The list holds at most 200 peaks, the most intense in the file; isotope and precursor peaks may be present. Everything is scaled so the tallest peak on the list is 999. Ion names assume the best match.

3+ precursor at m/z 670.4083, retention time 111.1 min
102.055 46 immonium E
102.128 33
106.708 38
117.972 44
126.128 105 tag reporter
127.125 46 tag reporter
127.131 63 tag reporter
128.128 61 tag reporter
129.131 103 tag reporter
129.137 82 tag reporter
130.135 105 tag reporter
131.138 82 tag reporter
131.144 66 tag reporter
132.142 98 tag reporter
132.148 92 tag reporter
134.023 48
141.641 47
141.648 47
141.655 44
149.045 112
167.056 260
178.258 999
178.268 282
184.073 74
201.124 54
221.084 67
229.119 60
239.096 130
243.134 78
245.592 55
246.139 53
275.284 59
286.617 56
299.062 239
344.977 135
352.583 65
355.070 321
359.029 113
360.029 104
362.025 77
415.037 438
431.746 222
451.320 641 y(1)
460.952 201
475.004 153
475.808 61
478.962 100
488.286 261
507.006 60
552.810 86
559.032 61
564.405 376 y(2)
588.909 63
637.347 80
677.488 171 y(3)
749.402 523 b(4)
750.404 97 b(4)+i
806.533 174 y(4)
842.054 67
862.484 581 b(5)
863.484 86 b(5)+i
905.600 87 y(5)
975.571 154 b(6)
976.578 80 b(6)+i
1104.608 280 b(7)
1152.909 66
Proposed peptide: [+304.2071]-SVEELLEVELLK[+304.2071]
Conf.: 0.99
Next best: -
Elemental formula: C79[13C]14H159N15[15N]4O28
Monoisotopic mass: 2008.1953 Da
Precursor mass error: +3.9 ppm
Bond coverage: 8 of 11
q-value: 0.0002
Organism: Mus musculus
Precursor neutral mass: 2008.203 Da
Order not shown by the fragments: S1-E4

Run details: The sample comes from Mus musculus. Conditions of this sample: material: heart. The digesting enzyme was trypsin. The instrument was Orbitrap Fusion Lumos, and the fragmentation method was HCD.